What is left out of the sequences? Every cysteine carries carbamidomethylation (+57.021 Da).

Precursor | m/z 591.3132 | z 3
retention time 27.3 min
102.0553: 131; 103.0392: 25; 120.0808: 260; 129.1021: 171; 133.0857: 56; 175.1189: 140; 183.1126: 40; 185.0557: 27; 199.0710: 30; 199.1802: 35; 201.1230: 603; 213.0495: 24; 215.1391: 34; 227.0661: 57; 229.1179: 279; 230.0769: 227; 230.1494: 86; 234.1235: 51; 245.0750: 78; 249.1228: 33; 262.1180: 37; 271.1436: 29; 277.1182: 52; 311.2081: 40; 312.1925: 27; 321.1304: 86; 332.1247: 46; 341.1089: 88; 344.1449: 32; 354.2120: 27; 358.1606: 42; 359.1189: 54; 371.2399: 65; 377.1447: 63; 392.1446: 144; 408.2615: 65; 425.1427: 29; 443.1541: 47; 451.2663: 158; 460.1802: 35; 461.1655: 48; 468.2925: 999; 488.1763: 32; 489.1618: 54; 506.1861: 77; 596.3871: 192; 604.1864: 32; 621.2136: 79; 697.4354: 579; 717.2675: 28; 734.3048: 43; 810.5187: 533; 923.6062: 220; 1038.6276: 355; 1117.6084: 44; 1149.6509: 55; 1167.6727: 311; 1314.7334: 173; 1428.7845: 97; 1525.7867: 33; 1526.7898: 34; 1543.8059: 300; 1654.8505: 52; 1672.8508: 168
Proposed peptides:
1) VEDNFEDIITKPPVR (firm)
Modifications: none; Calculated monoisotopic mass: 1770.9152 Da; Error: +1.4 ppm; Matched intensity: 86%; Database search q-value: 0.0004; Protein match: Cytoplasmic dynein 1 light intermediate chain 1 (Dync1li1, Q8R1Q8); Protein positions: 345-359; Measured neutral mass: 1770.918 Da
Marked peaks: y1 at 175.1189; y3 at 371.2399; y4 at 468.2925; y5 at 596.3871; y6 at 697.4354; y7 at 810.5187; y8 at 923.6062; y9 at 1038.6276; y10 at 1167.6727; y11 at 1314.7334; y12 at 1428.7845; y13 at 1543.8059; y14 at 1672.8508; b2 at 229.1179; b3 at 344.1449; b6 at 734.3048; y3-NH3 at 354.2120; y4-NH3 at 451.2663; y13-H2O at 1525.7867; y13-NH3 at 1526.7898; y14-H2O at 1654.8505; b6-NH3 at 717.2675; a2 at 201.1230; IT internal at 215.1391; ED-H2O internal at 227.0661; DN internal at 230.0769; TK internal at 230.1494; NF-CO internal at 234.1235; ED internal at 245.0750; FE-CO internal at 249.1228; NF internal at 262.1180; FE internal at 277.1182; EDN-H2O internal at 341.1089; EDI internal at 358.1606; EDN internal at 359.1189; DNF internal at 377.1447; FED internal at 392.1446; EDNF internal at 506.1861; imm(E) at 102.0553; imm(F) at 120.0808

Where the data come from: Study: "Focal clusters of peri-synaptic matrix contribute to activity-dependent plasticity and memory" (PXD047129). The origin of the sample is Mus musculus. The study asks whether activity-dependent remodelling of peri-synaptic extracellular matrix carrying CS56 chondroitin sulfate glycoepitopes contributes to synaptic plasticity and memory in mice. CS56 co-immunoprecipitation from synaptosomal and light membrane fractions was analysed by in-gel digestion and LC-MS/MS to identify CS56-carrying or CS56-binding synaptic proteins. The digest was prepared with trypsin. Run on Q Exactive HF.